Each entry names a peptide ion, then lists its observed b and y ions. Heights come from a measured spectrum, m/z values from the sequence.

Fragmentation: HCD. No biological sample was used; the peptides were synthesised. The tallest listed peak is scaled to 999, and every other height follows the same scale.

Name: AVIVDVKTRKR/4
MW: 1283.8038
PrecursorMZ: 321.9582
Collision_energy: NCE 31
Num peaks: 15
171.113 80 b2
175.119 260 y1
263.180 50 y6^3
280.685 70 y4^2
284.197 20 b3
301.523 10 y7^3
303.214 40 y2
334.545 20 y8^3
344.732 250 y5^2
394.267 679 y6^2
451.780 919 y7^2
501.314 999 y8^2
557.856 120 y9^2
560.363 40 y4
688.458 20 y5

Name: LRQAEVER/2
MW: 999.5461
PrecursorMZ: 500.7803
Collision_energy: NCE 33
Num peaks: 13
175.119 999 y1
270.192 40 b2
299.669 30 b5^2
304.162 40 y2
398.251 80 b3
403.230 240 y3
469.288 110 b4
532.273 50 y4
598.331 549 b5
603.310 140 y5
697.399 300 b6
731.368 240 y6
826.442 569 b7

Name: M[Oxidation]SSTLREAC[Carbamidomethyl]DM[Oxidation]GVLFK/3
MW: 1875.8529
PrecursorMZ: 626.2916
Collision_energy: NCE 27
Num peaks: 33
147.113 240 y1
235.075 400 b2
294.181 350 y2
322.107 40 b3
346.673 20 b6^2
355.699 10 y6^2
407.265 220 y3
411.195 40 b7^2
413.212 30 y7^2
423.154 20 b4
446.713 50 b8^2
493.228 80 y8^2
506.334 30 y4
526.729 10 b9^2
563.355 210 y5
584.242 30 b10^2
657.760 20 b11^2
671.318 180 y11^2
686.271 70 b12^2
710.391 190 y6
727.860 260 y12^2
735.805 40 b13^2
778.384 519 y13^2
792.347 10 b14^2
821.382 20 b7
821.900 999 y14^2
825.417 170 y7
865.416 639 y15^2
892.419 60 b8
985.448 120 y8
1056.485 20 y9
1167.477 10 b10
1185.528 20 y10

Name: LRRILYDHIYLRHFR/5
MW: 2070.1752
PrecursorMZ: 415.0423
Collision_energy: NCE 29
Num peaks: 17
175.119 130 y1
213.650 43 b3^2
230.127 29 y3^2
270.192 14 b2
322.187 43 y2
326.734 29 b5^2
335.531 101 y7^3
356.542 159 b8^3
364.719 188 y5^2
381.217 159 y8^3
446.251 999 y6^2
459.246 43 y3
465.780 854 b7^2
486.286 29 b11^3
502.793 362 y7^2
534.309 246 b8^2
571.323 29 y8^2

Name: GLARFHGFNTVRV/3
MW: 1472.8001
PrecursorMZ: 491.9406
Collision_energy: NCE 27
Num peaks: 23
118.086 54 y1
171.113 109 b2
274.187 36 y2
341.693 763 b6^2
368.211 18 y6^2
370.204 999 b7^2
373.256 127 y3
396.722 18 y7^2
398.251 54 b4
443.738 418 b8^2
465.251 127 y8^2
474.303 309 y4
500.759 327 b9^2
538.785 36 y9^2
545.319 73 b5
551.283 91 b10^2
588.346 836 y5
616.836 73 y10^2
652.355 854 y11^2
682.378 254 b6
735.415 254 y6
739.400 109 b7
792.436 527 y7

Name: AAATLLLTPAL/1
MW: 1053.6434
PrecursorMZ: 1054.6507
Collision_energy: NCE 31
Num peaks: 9
203.139 105 y2
214.119 74 b3
300.192 694 y3
315.166 294 b4
401.239 400 y4
428.250 967 b5
541.334 999 b6
654.419 305 b7
755.466 200 b8

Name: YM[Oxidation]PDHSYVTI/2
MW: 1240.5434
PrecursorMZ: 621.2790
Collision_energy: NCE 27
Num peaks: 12
132.102 230 y1
233.150 999 y2
311.106 380 b2
374.142 90 b6^2
455.674 230 b7^2
505.208 190 b8^2
555.732 180 b9^2
747.277 120 b6
910.340 200 b7
931.452 849 y8
1009.408 869 b8
1110.456 260 b9

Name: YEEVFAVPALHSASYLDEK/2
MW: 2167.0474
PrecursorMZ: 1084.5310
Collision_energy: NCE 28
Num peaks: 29
147.113 20 y1
276.155 100 y2
293.113 130 b2
391.182 40 y3
422.156 270 b3
504.266 30 y4
521.224 170 b4
665.836 90 y12^2
667.330 20 y5
668.293 70 b5
715.370 20 y13^2
739.330 300 b6
750.888 20 y14^2
754.362 40 y6
824.422 70 y15^2
825.399 50 y7
838.398 190 b7
873.957 30 y16^2
912.431 80 y8
938.478 30 y17^2
1049.490 90 y9
1119.572 10 b10
1162.574 30 y10
1233.611 30 y11
1256.631 10 b11
1330.664 999 y12
1429.732 90 y13
1500.769 70 y14
1647.838 50 y15

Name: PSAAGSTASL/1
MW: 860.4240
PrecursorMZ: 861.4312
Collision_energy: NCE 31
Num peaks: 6
256.129 986 b3
327.166 999 b4
384.188 486 b5
471.220 513 b6
643.305 565 b8
730.337 565 b9

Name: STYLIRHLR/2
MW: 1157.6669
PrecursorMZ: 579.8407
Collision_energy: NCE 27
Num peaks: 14
175.119 999 y1
189.087 100 b2
288.203 150 y2
352.150 160 b3
404.269 60 y6^2
425.262 320 y3
465.234 130 b4
485.801 150 y7^2
492.785 60 b8^2
578.318 40 b5
694.447 40 y5
734.420 170 b6
871.478 180 b7
984.562 689 b8